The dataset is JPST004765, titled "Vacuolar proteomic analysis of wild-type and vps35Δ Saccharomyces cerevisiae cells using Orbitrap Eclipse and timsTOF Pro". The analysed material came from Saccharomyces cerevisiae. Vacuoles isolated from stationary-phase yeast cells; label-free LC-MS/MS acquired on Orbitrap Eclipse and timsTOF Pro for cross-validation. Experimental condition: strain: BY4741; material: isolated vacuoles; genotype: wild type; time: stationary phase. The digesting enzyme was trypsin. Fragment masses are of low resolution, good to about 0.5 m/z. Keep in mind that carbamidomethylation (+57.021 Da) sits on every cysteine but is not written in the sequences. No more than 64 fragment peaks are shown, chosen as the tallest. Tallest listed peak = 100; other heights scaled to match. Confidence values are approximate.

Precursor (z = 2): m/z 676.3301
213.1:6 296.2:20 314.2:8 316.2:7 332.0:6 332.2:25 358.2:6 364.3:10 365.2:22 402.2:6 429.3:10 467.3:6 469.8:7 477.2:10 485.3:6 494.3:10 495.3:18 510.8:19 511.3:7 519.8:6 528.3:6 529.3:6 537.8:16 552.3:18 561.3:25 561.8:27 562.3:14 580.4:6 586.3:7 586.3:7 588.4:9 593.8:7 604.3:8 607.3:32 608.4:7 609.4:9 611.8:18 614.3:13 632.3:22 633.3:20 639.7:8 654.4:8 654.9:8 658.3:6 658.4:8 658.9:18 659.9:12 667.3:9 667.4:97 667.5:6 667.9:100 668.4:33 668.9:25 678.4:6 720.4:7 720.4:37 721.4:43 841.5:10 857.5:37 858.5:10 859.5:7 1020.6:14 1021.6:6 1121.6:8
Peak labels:
365.2  y3 +SMK
494.3  y4 +E
607.3  y5 +L
720.4  y6 +L
857.5  y7 +H
429.3  y7++
1020.6  y8 +Y
510.8  y8++
1121.6  y9 +T
561.3  y9++
611.8  y10++ +T
332.2  b3 +ETT
495.3  b4 +Y
632.3  b5 +H
858.5  b7 +LL
537.8  b9++ +ES
552.3  y9-H2O++
213.1  b2-H2O
314.2  b3-H2O
614.3  b5-H2O
467.3  a4
604.3  a5
477.2  b4-H2O or y4-NH3
667.4  precursor-H2O++
608.4  y5 isotope
1021.6  y8 isotope
Match: ETTYHLLESMK (confidence 99%)
Precursor error: -2.4 ppm
Share of listed intensity explained: 49%
Organism: Saccharomyces cerevisiae